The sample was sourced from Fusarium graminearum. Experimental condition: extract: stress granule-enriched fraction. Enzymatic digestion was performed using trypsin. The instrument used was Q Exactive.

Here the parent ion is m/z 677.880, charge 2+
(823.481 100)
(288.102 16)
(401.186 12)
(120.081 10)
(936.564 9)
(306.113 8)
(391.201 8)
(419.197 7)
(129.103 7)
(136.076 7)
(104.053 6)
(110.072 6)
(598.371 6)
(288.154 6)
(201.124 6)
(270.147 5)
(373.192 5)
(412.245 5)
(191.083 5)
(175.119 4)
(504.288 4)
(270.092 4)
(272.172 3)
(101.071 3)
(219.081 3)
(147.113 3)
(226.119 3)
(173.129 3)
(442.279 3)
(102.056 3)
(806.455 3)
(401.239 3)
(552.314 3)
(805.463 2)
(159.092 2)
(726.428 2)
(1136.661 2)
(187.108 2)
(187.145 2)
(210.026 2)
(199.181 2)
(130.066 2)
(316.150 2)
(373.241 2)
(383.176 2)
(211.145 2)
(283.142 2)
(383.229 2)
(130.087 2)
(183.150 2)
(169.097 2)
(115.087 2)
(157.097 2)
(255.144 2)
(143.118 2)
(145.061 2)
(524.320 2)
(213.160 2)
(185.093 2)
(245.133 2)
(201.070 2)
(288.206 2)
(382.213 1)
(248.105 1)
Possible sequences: {"MSSLIPQGVGLPR": "very strong, 99%"}
Modified residues: none | Formula: C59H103N17O17S | Calculated monoisotopic mass: 1353.7439 Da | Backbone bonds with an ion: 9 of 12 | Protein match: RCC1-like domain-containing protein (FUG_LOCUS114732, A0A2H3G997) | Location: 372-384 | Species: Gibberella zeae | Neutral mass: 1353.745 Da | Order not shown by the fragments: M1-S2, G8-V9, G10-L11
Fragment ions:
- 175.119: y1
- 272.172: y2
- 442.279: y4
- 598.371: y6
- 726.428: y7
- 823.481: y8
- 412.245: y8^2
- 936.564: y9
- 219.081: b2
- 306.113: b3
- 419.197: b4
- 255.144: y2-NH3
- 524.320: y5-NH3
- 806.455: y8-NH3
- 201.070: b2-H2O
- 288.102: b3-H2O
- 401.186: b4-H2O
- 191.083: a2
- 391.201: a4
- 129.103: internal GV-CO
- 157.097: internal GV
- 173.129: internal SL-CO
- 183.150: internal IP-CO
- 201.124: internal SL
- 211.145: internal IP
- 226.119: internal PQ
- 270.147: internal SSL-H2O
- 283.142: internal PQG
- 288.154: internal SSL
- 401.239: internal SSLI
- 552.314: internal PQGVGL
- 101.071: Imm-Q
- 104.053: Imm-M